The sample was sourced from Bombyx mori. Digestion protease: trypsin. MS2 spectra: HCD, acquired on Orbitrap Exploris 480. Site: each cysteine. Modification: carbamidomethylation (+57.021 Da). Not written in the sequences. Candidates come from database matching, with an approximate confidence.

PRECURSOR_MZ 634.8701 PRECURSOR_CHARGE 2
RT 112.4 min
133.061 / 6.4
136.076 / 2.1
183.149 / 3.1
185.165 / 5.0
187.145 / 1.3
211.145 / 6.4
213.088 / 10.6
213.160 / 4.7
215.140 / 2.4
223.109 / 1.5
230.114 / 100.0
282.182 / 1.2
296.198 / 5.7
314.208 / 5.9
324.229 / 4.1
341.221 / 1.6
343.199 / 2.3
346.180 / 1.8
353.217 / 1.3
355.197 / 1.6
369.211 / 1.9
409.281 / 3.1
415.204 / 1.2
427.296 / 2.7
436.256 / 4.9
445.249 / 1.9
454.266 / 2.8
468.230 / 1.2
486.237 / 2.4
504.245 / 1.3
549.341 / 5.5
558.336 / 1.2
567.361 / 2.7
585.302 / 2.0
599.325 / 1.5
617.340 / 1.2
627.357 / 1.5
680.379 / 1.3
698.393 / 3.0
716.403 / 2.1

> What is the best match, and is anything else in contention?
IVTLMSAPIIPN [99%]

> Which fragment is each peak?
- 230.114: y2
- 213.088: y2-17
- 133.061: y1
- 211.145: int(PI)
- 314.208: b3
- 296.198: b3-18
- 185.165: a2
- 213.160: b2
- 324.229: int(PII)
- 409.281: b4-18
- 183.149: int(PI-28)
- 698.393: b7-18
- 427.296: b4
- 215.140: int(TL)
- 343.199: y3
- 716.403: b7
- 369.211: int(SAPI)
- 445.249: int(VTLM)
- 346.180: int(TLM)
- 627.357: b6-18
- 187.145: int(TL-28)
- 558.336: b5
- 282.182: int(API)